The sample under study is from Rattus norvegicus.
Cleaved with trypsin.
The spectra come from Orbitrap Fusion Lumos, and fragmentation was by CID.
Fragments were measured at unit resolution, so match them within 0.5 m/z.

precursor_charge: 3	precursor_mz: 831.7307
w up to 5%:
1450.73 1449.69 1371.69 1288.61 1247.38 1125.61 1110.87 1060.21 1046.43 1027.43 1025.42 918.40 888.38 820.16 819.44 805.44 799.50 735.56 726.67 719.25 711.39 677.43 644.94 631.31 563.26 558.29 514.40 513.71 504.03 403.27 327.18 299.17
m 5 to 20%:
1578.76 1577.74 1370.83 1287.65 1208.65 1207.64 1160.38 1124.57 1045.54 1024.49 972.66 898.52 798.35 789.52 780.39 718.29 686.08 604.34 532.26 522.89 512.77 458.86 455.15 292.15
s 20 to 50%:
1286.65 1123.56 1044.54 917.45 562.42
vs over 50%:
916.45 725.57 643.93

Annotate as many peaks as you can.
y3 +EVR (403.27) | y4 +E (532.26) | y5 +V (631.31) | y6 +S (718.29) | y7 +T (819.44) | y8 +P (916.45) | y8^2+ (458.86) | y9 +Q (1044.54) | y9^2+ (522.89) | y10 +Y (1207.64) | y10^2+ (604.34) | y11^2+ +Y (686.08) | y12^2+ +V (735.56) | b4 (711.39) | b5 +S (798.35) | b7 +PE (1024.49) | b8 +V (1123.56) | b8^2+ (562.42) | b9 +Y (1286.65) | b9^2+ (643.93) | b10 +Y (1449.69) | b10^2+ (725.57) | b11 +Q (1577.74) | b11^2+ (789.52) | b13^2+ +PT (888.38) | b18^2+ (1160.38) | y8-H2O (898.52) | b5-H2O or b11-H2O^2+ (780.39) | y6 M+1 (719.25) | b5 M+1 (799.50) | y8 M+1 (917.45) | b7 M+1 (1025.42) | y9 M+1 (1045.54) | b8 M+1 (1124.57) | y10 M+1 (1208.65) | b9 M+1 (1287.65) | b10 M+1 (1450.73) | b11 M+1 (1578.76)

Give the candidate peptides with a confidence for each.
[+229.1629]-TYGC[+57.0215]SPEVYYQPTSVEEVR [0.99]

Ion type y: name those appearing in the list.
y3, y4, y5, y6, y7, y8, y9, y10, y11 and y12.

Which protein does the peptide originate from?
L-gulonolactone oxidase (Gulo, P10867), residues 16 to 34.

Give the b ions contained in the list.
b4, b5, b7, b8, b9, b10, b11, b13 and b18.

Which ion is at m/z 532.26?
At m/z 532.26: y4, corresponding to the last 4 residues (EEVR), charge 1+.